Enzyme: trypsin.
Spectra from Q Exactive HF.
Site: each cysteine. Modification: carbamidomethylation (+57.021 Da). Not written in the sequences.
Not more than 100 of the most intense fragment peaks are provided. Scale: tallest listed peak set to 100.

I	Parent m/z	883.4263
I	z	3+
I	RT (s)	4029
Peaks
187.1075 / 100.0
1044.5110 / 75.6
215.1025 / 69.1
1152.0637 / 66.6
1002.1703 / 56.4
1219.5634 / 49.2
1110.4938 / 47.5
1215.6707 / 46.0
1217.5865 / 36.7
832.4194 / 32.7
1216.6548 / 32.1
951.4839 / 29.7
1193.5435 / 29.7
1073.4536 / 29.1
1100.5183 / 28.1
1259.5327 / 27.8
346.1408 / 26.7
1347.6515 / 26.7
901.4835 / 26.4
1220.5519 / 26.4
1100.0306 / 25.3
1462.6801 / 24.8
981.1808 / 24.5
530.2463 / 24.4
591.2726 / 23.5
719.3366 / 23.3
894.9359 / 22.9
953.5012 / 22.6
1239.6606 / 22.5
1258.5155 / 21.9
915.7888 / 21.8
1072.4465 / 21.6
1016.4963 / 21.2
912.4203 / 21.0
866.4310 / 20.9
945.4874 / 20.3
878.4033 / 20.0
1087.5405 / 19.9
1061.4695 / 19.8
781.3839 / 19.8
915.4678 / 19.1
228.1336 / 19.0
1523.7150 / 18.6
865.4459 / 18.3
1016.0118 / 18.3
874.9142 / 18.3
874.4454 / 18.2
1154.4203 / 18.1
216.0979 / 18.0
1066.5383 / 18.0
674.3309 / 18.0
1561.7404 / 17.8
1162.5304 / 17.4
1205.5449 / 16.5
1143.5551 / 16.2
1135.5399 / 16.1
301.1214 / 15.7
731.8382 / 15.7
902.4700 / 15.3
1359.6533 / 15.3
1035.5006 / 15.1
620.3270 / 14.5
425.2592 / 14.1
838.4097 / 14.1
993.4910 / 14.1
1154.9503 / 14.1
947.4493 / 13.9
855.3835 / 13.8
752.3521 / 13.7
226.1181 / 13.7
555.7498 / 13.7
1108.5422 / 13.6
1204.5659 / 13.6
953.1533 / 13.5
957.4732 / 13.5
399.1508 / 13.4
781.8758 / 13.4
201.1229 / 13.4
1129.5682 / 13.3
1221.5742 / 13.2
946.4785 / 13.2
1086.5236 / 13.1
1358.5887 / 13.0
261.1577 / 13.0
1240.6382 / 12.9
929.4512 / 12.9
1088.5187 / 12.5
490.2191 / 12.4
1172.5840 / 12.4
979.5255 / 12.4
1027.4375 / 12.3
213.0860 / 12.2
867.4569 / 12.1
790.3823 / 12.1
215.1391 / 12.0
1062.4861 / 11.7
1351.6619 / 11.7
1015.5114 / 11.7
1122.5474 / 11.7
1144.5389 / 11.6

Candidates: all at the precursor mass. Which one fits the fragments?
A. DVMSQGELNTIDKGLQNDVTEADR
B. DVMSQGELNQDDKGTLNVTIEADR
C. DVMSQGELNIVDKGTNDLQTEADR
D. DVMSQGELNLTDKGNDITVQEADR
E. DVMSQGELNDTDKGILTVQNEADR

Which one? C, DVMSQGELNIVDKGTNDLQTEADR. Matched b and y fragment ions: 12 for A, 11 for B, 24 for C, 13 for D and 11 for E.

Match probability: 90%
Explained peaks:
a2 187.1075
y19++ 1044.5110
b2 215.1025
y21++ 1152.0637
y11 1219.5634
y22++ 1217.5865
y7 832.4194
y17++ 951.4839
b3 346.1408
y12 1347.6515
y20-NH3++ 1100.0306
y13 1462.6801
y5 591.2726
y6 719.3366
y16++ 894.9359
y9 1061.4695
y14++ 781.3839
y18++ 1016.0118
y12++ 674.3309
y14 1561.7404
y10 1162.5304
y21-NH3++ 1143.5551
b21-H2O++ 1135.5399
y13++ 731.8382
y19-H2O++ 1035.5006
y8 947.4493
y20++ 1108.5422
y4 490.2191
b21++ 1144.5389